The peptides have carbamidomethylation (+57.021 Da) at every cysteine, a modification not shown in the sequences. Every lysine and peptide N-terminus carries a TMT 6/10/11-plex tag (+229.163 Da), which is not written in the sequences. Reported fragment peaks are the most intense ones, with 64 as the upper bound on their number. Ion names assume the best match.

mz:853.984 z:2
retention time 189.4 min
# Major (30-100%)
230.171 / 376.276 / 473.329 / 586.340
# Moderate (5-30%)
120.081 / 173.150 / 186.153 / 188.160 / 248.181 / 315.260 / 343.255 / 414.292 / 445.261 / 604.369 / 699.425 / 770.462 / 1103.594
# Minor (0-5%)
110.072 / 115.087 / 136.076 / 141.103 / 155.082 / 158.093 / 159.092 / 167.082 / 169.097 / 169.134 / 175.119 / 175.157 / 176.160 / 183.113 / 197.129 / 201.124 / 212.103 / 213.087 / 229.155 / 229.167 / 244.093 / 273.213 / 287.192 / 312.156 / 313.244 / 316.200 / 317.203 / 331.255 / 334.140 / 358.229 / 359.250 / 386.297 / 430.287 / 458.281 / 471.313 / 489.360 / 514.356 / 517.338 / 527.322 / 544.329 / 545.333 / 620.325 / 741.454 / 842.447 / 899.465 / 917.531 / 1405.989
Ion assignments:
376.28: y1 +K
473.33: y2 +P
604.37: y3 +M
343.26: b1 +L
414.29: b2 +A
471.31: b3 +G
586.34: b4 +D
699.43: b5 +L
770.46: b6 +A
917.53: b7 +F
1103.59: b9 +AD
359.25: y1-NH3
315.26: a1
386.30: a2
244.09: int AGD
334.14: int FAD
120.08: immonium F
230.17: cleaved tag
Call: LAGDLAFADMPK
Estimated probability: 99%
Mods: only the fixed ones; Elemental formula: C72[13C]8H129N15[15N]2O21S; Monoisotopic mass: 1705.9479 Da; Intensity explained: 70%; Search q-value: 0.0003; Residues whose order the peaks leave open: A8-D9

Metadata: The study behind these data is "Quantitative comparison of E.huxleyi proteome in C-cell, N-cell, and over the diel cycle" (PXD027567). The origin of the sample is Emiliania huxleyi. Quantitative TMT proteomics of whole-cell Emiliania huxleyi proteome over a 24 hour light/dark cycle, and comparing calcifying C-cells with non-calcifying N-cells. The design samples time points across the diel cycle. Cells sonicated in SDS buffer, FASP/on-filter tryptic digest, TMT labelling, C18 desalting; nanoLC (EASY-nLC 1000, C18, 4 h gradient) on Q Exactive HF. The proteins had been digested by trypsin. Precursors were fragmented using HCD; instrument: Q Exactive HF.